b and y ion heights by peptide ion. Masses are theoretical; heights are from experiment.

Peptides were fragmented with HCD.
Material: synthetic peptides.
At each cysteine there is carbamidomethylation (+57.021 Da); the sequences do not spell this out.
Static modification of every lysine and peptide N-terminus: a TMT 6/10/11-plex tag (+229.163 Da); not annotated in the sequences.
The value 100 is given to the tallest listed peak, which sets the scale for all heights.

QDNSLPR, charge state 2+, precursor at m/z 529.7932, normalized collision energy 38
175.12 [71] <y_1>
272.17 [48] <y_2>
358.23 [25] <b_1>
385.26 [9] <y_3>
472.29 [9] <y_4>
473.26 [91] <b_2>
586.33 [100] <y_5>
674.33 [100] <b_4>
701.36 [24] <y_6>
787.41 [81] <b_5>

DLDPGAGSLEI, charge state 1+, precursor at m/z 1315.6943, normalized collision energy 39
345.20 [55] <b_1>
458.28 [16] <b_2>
573.31 [100] <b_3>
670.36 [3] <b_4>
727.38 [8] <b_5>
743.39 [2] <y_8>
798.42 [4] <b_6>
855.44 [3] <b_7>
942.47 [3] <b_8>

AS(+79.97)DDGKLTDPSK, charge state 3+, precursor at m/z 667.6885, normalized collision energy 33
301.21 [4] <b_1>
376.28 [8] <y_1>
463.31 [3] <y_2>
468.21 [2] <b_2>
556.77 [5] <b_6++>
560.36 [100] <y_3>
583.23 [7] <b_3>
613.32 [7] <b_7++>
623.89 [3] <y_7++>
652.40 [40] <y_8++>
675.39 [5] <y_4>
698.26 [11] <b_4>
709.92 [15] <y_9++>
721.35 [54] <b_9++>
767.43 [9] <y_10++>
776.44 [3] <y_5>
889.52 [2] <y_6>

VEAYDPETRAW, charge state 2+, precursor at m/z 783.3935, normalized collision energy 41
205.10 [6] <y_1>
276.13 [4] <y_2>
329.24 [23] <b_1>
432.24 [3] <y_3>
458.28 [34] <b_2>
529.32 [26] <b_3>
533.28 [35] <y_4>
645.83 [1] <b_9++>
662.33 [1] <y_5>
692.38 [13] <b_4>
759.38 [100] <y_6>
807.41 [71] <b_5>
874.41 [1] <y_7>
1033.50 [4] <b_7>
1108.51 [2] <y_9>
1237.55 [1] <y_10>

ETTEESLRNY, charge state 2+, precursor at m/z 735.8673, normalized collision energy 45
182.08 [14] <y_1>
296.12 [21] <y_2>
359.21 [100] <b_1>
452.23 [15] <y_3>
460.26 [51] <b_2>
561.31 [52] <b_3>
565.31 [9] <y_4>
588.31 [8] <b_8++>
645.33 [2] <b_9++>
652.34 [27] <y_5>
690.35 [91] <b_4>
781.38 [13] <y_6>
819.39 [67] <b_5>
906.43 [32] <b_6>
910.43 [5] <y_7>
1011.47 [4] <y_8>
1019.51 [7] <b_7>
1112.52 [8] <y_9>

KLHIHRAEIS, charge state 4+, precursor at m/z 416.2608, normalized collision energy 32
106.05 [17] <y_1>
110.07 [16] <imm H>
219.13 [2] <y_2>
279.86 [3] <b_3+++>
294.22 [5] <b_1++>
350.76 [17] <b_2++>
356.69 [4] <y_6++>
363.24 [1] <b_5+++>
413.23 [2] <y_7++>
415.28 [8] <b_6+++>
419.29 [57] <b_3++>
438.96 [6] <b_7+++>
475.83 [7] <b_4++>
481.97 [100] <b_8+++>
519.66 [7] <b_9+++>
544.36 [3] <b_5++>
575.31 [5] <y_5>
587.43 [1] <b_1>
700.51 [1] <b_2>
712.37 [10] <y_6>
722.45 [3] <b_8++>
825.46 [1] <y_7>